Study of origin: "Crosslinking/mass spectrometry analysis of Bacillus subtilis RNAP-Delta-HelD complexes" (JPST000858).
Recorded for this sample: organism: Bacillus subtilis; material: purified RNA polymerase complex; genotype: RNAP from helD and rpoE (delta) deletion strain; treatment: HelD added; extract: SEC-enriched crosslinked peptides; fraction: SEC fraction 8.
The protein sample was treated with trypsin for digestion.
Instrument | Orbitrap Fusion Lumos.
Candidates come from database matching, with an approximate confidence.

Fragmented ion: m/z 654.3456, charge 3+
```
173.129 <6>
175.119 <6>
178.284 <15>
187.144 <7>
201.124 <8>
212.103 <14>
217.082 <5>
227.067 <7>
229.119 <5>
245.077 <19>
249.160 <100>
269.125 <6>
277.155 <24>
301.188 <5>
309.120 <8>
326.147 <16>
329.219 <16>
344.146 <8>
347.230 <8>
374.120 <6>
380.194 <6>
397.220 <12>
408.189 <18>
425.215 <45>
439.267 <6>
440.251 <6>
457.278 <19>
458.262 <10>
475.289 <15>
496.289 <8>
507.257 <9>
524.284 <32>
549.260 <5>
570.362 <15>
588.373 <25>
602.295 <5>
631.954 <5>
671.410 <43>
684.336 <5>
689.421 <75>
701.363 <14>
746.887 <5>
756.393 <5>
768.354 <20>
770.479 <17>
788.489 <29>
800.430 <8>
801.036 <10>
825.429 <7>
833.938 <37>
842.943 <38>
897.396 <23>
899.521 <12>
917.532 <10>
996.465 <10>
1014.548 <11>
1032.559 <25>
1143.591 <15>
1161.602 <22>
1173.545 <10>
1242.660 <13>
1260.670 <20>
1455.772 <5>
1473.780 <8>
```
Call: LYPNGGVVEDEVTLQSIK - 0.99
Modifications: none
Molecular formula: C87H141N21O30
Theoretical neutral mass: 1960.0153 Da
Mass error: -0.2 ppm
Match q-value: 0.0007
Fragment ions:
```
173.129 <6> VT-CO internal
175.119 <6> ?
178.284 <15> ?
187.144 <7> ?
201.124 <8> VT internal
212.103 <14> PN internal
217.082 <5> ED-CO internal
227.067 <7> ED-H2O internal
229.119 <5> VE internal
245.077 <19> ED internal
249.160 <100> a_2
269.125 <6> PNG internal
277.155 <24> b_2
301.188 <5> ?
309.120 <8> ?
326.147 <16> PNGG internal
329.219 <16> y_3-H2O
344.146 <8> VED internal
347.230 <8> y_3
374.120 <6> EDE internal
380.194 <6> ?
397.220 <12> ?
408.189 <18> ?
425.215 <45> PNGGV internal
439.267 <6> ?
440.251 <6> ?
457.278 <19> y_4-H2O
458.262 <10> y_4-NH3
475.289 <15> y_4
496.289 <8> ?
507.257 <9> ?
524.284 <32> PNGGVV internal
549.260 <5> ?
570.362 <15> y_5-H2O
588.373 <25> y_5
602.295 <5> b_6
631.954 <5> ?
671.410 <43> y_6-H2O
684.336 <5> b_7-NH3
689.421 <75> y_6
701.363 <14> b_7
746.887 <5> ?
756.393 <5> ?
768.354 <20> ?
770.479 <17> y_7-H2O
788.489 <29> y_7
800.430 <8> b_8
801.036 <10> ?
825.429 <7> ?
833.938 <37> y_16-H2O^2
842.943 <38> y_16^2
897.396 <23> ?
899.521 <12> y_8-H2O
917.532 <10> y_8
996.465 <10> ?
1014.548 <11> y_9-H2O
1032.559 <25> y_9
1143.591 <15> y_10-H2O
1161.602 <22> y_10
1173.545 <10> b_11
1242.660 <13> y_11-H2O
1260.670 <20> y_11
1455.772 <5> y_14-H2O
1473.780 <8> y_14
```